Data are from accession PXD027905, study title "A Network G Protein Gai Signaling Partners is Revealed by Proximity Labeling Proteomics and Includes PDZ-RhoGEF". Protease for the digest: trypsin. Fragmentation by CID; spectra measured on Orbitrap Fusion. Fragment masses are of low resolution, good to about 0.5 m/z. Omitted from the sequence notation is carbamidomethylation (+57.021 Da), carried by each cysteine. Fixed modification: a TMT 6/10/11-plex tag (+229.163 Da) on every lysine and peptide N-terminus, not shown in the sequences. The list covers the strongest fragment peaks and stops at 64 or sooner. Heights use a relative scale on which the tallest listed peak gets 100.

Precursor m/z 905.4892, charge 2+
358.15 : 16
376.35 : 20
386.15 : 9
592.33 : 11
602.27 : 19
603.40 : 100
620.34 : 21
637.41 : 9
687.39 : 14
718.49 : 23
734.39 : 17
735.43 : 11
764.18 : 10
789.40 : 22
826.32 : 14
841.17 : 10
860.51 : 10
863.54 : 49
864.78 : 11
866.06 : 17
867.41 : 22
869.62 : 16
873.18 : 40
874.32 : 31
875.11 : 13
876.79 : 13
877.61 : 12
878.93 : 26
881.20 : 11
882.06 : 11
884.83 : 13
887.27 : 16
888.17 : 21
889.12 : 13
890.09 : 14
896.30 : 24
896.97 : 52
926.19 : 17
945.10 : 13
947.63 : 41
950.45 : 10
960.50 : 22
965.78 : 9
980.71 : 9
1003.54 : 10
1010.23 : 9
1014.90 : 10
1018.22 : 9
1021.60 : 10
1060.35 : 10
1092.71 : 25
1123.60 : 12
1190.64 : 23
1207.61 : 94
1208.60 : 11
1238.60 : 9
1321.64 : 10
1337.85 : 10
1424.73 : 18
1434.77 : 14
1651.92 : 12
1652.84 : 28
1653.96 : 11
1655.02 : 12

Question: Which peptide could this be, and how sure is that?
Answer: GVSFNESAADNLK
Match confidence: confident
Lower-ranked matches: none

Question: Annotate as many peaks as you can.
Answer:
* 376.35 = y_1
* 386.15 = b_2
* 592.33 = a_4
* 602.27 = b_4-H2O
* 603.40 = y_3
* 620.34 = b_4
* 718.49 = y_4
* 734.39 = b_5
* 789.40 = y_5
* 860.51 = y_6
* 863.54 = b_6
* 896.97 = precursor-H2O²⁺
* 947.63 = y_7
* 950.45 = b_7
* 1003.54 = b_8-H2O
* 1021.60 = b_8
* 1092.71 = b_9
* 1190.64 = y_9
* 1207.61 = b_10
* 1208.60 = b_10 13C
* 1321.64 = b_11
* 1337.85 = y_10
* 1424.73 = y_11
* 1434.77 = b_12

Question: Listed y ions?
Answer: y1, y3, y4, y5, y6, y7, y9, y10 and y11.